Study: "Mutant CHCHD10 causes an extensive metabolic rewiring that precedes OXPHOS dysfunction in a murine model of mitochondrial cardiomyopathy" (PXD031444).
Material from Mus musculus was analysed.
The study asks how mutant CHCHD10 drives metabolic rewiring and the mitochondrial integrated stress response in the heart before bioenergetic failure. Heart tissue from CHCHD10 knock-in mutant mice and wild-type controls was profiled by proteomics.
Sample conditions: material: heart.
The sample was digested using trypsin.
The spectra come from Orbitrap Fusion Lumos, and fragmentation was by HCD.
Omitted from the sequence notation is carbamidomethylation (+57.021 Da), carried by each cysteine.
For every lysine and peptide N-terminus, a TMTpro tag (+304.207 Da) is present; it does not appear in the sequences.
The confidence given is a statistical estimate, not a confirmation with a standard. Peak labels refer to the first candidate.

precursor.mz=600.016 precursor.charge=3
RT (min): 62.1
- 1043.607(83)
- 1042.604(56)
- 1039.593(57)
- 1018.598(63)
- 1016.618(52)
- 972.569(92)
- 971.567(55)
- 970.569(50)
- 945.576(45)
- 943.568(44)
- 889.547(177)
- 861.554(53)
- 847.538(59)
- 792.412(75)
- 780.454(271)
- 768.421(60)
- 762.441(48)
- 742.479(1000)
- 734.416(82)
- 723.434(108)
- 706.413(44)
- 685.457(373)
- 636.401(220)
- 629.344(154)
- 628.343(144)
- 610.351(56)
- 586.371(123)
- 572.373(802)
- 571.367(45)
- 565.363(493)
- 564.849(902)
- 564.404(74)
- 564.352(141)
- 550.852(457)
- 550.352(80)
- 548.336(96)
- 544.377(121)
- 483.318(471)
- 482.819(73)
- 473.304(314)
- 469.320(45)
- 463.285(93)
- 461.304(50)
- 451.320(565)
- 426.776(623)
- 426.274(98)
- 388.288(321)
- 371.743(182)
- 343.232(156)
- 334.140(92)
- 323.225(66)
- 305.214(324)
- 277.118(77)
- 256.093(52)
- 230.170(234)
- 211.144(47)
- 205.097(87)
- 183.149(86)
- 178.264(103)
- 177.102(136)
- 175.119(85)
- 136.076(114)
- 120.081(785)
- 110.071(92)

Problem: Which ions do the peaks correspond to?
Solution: y1 +K at 451.32 | y2 +N at 565.36 | y3 +A at 636.40 | y4 +S at 723.43 | y5 +G at 780.45 | b2 +PA at 473.30 | b3 +V at 572.37 | b4 +L at 685.46 | b5 +G at 742.48 | b6 +F at 889.55 | b7 +E at 1018.60 | y2-NH3 at 548.34 | y4-NH3 at 706.41 | y5-H2O at 762.44 | a3 at 544.38 | a6 at 861.55 | internal GF-CO at 177.10 | internal GF at 205.10 | internal FE at 277.12 | internal GFE at 334.14 | Imm-F at 120.08 | intact tag at 305.21

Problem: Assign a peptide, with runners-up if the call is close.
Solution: PAVLGFEGSANK
Confidence: 0.99

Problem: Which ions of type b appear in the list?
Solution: b2, b3, b4, b5, b6 and b7.

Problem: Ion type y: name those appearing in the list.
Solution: y1, y2, y3, y4 and y5.

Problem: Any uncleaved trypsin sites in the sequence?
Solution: It has none.